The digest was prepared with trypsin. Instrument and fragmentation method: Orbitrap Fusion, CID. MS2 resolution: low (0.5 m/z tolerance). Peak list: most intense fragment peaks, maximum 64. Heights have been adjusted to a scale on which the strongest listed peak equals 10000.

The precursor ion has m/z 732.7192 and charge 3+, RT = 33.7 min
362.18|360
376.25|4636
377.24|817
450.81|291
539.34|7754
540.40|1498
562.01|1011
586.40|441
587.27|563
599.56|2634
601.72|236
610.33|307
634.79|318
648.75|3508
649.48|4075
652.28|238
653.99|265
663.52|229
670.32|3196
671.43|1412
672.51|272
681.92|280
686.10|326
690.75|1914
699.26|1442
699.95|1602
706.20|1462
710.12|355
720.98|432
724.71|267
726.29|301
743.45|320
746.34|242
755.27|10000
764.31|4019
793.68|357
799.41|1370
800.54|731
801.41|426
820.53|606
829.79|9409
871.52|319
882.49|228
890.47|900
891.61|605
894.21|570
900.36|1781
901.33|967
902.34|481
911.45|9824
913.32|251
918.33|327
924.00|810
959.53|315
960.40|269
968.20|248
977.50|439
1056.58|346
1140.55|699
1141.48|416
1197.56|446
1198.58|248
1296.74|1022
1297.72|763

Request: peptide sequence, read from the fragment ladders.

The precursor at m/z 732.7192, charge 3+, has a neutral mass of 2195.136 Da.

For the y series, read from the C-terminus and start from water plus a proton (19.018):
y1 376.25: +357.23 = K(+229.16)
y2 539.34: +163.09 = Y
y3 670.32: +130.98 = M
y4 799.41: +129.09 = E
y5 900.36: +100.95 = T
y ion 1056.58: +156.22 = possibly R, or G + V
Last y ion to whole peptide (MH+): 1139.56 = a stretch of undetermined residues

Take a proton (1.007) as the start and read the b series from the N-terminus:
b ion 743.45: +742.44 = possibly K(+229.16) + R, after taking off the terminal +229.16
b ion 890.47: +147.02 = F
b ion 977.50: +87.03 = S
b ion 1140.55: +163.05 = Y
b ion 1197.56: +57.01 = G
b ion 1296.74: +99.18 = V

So far the sequence reads [742.44]FSYGVTEMYK(+229.16), with masses in place of the unread parts.

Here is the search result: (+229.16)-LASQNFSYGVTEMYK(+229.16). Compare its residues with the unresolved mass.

742.44 Da is (+229.16)-LASQN, whose residues add up to 742.418.
Calculated mass 2195.134 Da; observed 2195.136 Da.

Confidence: high, 99%
Interpreted peaks:
829.79 → b13^2
539.34 → y2
376.25 → y1
764.31 → b12^2
648.75 → b10^2
670.32 → y3
599.56 → b9^2
900.36 → y5
540.40 → y2 M+1
699.26 → b11^2
671.43 → y3 M+1
799.41 → y4
1296.74 → b10
562.01 → b8-18^2
901.33 → y5 M+1
890.47 → b6
377.24 → y1 M+1
1297.72 → b10 M+1
800.54 → y4 M+1
1140.55 → b8
891.61 → b6 M+1
1197.56 → b9
977.50 → b7
1141.48 → b8 M+1
1056.58 → y7
743.45 → b5
959.53 → b7-18
610.33 → y8^2
450.81 → y5^2
653.99 → y9^2
1198.58 → b9 M+1
882.49 → y5-18